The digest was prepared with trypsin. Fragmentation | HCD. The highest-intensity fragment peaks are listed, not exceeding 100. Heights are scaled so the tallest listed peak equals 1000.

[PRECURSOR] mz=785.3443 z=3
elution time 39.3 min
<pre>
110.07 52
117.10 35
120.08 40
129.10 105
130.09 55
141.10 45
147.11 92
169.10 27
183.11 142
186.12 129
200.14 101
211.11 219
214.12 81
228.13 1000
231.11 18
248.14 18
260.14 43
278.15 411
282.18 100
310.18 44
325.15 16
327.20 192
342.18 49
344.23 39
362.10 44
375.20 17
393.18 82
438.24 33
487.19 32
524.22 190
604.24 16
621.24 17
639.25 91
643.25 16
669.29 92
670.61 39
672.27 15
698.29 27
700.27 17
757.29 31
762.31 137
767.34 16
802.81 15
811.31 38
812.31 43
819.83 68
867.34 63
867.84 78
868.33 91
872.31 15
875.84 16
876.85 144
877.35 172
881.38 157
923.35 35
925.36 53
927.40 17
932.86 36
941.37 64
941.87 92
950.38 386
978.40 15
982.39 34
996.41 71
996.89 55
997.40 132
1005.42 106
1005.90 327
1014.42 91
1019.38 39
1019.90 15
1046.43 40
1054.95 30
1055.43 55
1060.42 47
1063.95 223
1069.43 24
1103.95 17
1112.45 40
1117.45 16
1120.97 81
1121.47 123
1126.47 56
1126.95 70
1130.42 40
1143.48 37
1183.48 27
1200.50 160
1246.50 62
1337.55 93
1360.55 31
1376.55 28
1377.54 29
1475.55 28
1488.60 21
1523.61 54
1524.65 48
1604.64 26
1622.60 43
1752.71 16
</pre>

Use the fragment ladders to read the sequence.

Precursor at m/z 785.3443 and 3+, hence neutral mass 2353.011 Da.

y fragments, read from the C-terminus, starting with one water and one proton (19.018):
y1 147.11: +128.09 = K
y2 278.15: +131.04 = M
y3 393.18: +115.03 = D
y4 524.22: +131.04 = M
y5 639.25: +115.03 = D
y6 767.34: +128.09 = K
y7 881.38: +114.04 = N
y8 996.41: +115.03 = D
y9 1143.48: +147.07 = F
y10 1200.50: +57.02 = G
y11 1337.55: +137.05 = H
y(n) 1523.61: +186.06 = possibly W, or A + D, or E + G (order not shown)
Taking the last y ion from MH+ leaves 830.41 = a stretch of undetermined residues

b series, reading in from the N-terminus, initial value a proton (1.007):
b2 228.13: +227.12 = possibly A + R, or L/I + N, or Q + V (order not shown)
b3 327.20: +99.07 = V

Between the cleavages of b 327.20 and y 1523.61, by the precursor mass: 504.22 = a stretch of undetermined residues

Putting the steps together: {227.12}V{504.22}{186.06}HGFDNKDMDMK. This is not a full sequence.

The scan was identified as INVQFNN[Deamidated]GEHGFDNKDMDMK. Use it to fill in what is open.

Gap 227.12 -> IN (227.127)
Gap 504.22 -> QFNN[Deamidated] (504.197)
Gap 186.06 -> GE (186.064)
Peptide mass: 2353.010 Da (calculated).

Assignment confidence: 0.98
Interpreted peaks: 110.07: imm H | 120.08: imm F | 129.10: y1-H2O+ | 130.09: y1-NH3+ | 147.11: y1+ | 186.12: internal-NV-CO | 200.14: a2+ | 211.11: b2-NH3+ | 214.12: internal-NV | 228.13: b2+ | 260.14: y2-H2O+ | 278.15: y2+ | 310.18: b3-NH3+ | 327.20: b3+ | 342.18: internal-NVQ | 362.10: internal-DMD | 375.20: internal-VQF | 393.18: y3+ | 438.24: b4-NH3+ | 524.22: y4+ | 621.24: y5-H2O+ | 639.25: y5+ | 669.29: y11++ | 762.31: y13++ | 767.34: y6+ | 811.31: y14-NH3++ | 819.83: y14++ | 867.84: y15-H2O++ | 868.33: y15-NH3++ | 876.85: y15++ | 877.35: y15++ iso1 | 881.38: y7+ | 941.37: y16-H2O++ | 941.87: y16-NH3++ | 950.38: y16++ | 978.40: y8-H2O+ | 996.41: y8+ | 1005.42: y17-H2O++ | 1005.90: y17-NH3++ | 1014.42: y17++ | 1054.95: y18-H2O++ | 1055.43: y18-NH3++ | 1063.95: y18++ | 1112.45: y19-NH3++ | 1120.97: y19++ | 1121.47: y19++ iso1 | 1143.48: y9+ | 1183.48: y10-NH3+ | 1200.50: y10+ | 1337.55: y11+ | 1523.61: y13+ | 1752.71: y15+